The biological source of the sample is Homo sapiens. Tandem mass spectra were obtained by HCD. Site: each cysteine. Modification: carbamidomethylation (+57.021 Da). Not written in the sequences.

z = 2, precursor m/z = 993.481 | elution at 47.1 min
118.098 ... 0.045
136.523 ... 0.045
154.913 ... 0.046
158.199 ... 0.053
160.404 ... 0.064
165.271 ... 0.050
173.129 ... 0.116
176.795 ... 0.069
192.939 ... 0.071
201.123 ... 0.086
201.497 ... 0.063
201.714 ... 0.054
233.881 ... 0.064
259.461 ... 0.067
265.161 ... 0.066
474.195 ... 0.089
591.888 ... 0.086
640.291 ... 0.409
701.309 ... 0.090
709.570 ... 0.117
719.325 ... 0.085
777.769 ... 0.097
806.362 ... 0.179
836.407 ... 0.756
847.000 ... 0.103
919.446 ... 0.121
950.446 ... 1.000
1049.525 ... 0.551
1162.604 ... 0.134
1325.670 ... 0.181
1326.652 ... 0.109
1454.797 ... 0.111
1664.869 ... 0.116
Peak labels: [(640.291, "y5"), (836.407, "y7"), (950.446, "y8"), (1049.525, "y9"), (1162.604, "y10"), (1325.670, "y11"), (201.123, "b2"), (806.362, "b7-18"), (919.446, "b8-18"), (173.129, "a2")]
Putative peptide: TVTTEEYLVNPVGMNRY
Probability: 0.90
Could also be: none found
PTMs: none
Theoretical neutral mass: 1984.9564 Da
Matched intensity: 67%
Cleavages seen: 7 of 16
Protein's organism: Homo sapiens
Measured neutral mass: 1984.947 Da